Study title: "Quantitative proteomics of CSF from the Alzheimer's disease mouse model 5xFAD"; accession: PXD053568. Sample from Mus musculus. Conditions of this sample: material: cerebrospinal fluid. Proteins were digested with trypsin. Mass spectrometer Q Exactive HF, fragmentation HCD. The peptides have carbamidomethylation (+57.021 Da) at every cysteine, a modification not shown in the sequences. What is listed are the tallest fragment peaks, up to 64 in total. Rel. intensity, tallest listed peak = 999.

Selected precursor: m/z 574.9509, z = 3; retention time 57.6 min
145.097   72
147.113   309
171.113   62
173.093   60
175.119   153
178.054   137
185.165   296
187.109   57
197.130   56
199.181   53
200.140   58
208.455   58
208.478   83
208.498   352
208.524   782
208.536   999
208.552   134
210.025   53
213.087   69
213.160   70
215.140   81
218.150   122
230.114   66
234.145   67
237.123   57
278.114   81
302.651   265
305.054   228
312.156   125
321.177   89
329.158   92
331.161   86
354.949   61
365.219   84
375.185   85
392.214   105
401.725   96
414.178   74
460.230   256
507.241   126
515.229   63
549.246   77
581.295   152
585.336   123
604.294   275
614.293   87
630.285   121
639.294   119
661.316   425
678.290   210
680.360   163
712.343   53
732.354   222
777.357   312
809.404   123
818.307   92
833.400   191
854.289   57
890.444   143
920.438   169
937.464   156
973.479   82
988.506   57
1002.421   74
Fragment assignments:
- y1 +K, 147.113
- y2 +S, 234.145
- y3 +S, 321.177
- y4 +A, 392.214
- y5 +D, 507.241
- y6 +P, 604.294
- y6^2+, 302.651
- y7 +G, 661.316
- y7^2+, 331.161
- y8 +A, 732.354
- y9 +T, 833.400
- b4, 549.246
- b5 +E, 678.290
- b6 +V, 777.357
- b7 +I, 890.444
- y4-NH3, 375.185
- b8-H2O, 973.479
- a2, 237.123
- internal TAG, 230.114
- internal FHE, 414.178
- internal TFHE, 515.229
Top candidate: YTFHEVITAGPDASSK
Certainty: 0.99
Mods: none
Chemical formula: C77H115N19O26
Explained intensity: 34%
Cleavages seen: 12 of 15
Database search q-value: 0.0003
Species: Mus musculus
Measured neutral mass: 1721.831 Da
Residues the ladder does not order: Y1-H4
Likely co-fragmented peptide: LVQEVTDFAK/2 at m/z 575.31, with b2 213.160, y2 218.150, y3 365.219, y5 581.295, y6 680.360, y7 809.404, y8 937.464